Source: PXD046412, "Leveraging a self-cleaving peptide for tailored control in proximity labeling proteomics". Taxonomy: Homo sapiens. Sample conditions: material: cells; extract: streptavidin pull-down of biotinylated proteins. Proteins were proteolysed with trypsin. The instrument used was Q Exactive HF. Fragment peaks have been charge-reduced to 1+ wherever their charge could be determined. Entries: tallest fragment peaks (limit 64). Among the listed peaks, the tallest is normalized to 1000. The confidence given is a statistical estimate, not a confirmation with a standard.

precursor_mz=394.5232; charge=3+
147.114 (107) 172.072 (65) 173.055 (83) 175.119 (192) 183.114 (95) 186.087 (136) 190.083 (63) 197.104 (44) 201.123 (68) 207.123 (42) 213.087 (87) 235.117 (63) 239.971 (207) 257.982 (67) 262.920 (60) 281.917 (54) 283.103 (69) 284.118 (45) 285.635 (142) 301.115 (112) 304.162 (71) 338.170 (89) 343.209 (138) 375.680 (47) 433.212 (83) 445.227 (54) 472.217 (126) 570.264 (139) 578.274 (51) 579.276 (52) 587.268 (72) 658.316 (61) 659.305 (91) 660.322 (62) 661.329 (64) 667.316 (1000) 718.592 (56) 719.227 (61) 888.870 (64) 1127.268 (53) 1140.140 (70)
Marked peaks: y(1) at 175.12, y(2) at 304.16, y(4) at 570.26, y(4)²⁺ at 285.64, y(5) at 667.32, y(6)-H2O²⁺ at 375.68, a(2) at 201.12, internal DG at 173.06, internal GQ at 186.09, internal PH-CO at 207.12, internal PH at 235.12, internal DGQ at 301.12
Candidate sequences:
  LDGQTPHEER - 99%
Molecular formula: C48H76N16O19
Calculated monoisotopic mass: 1180.5473 Da
Share of listed intensity explained: 49%
Organism: Homo sapiens
Stretches of unproven order: L1-T5, H7-E8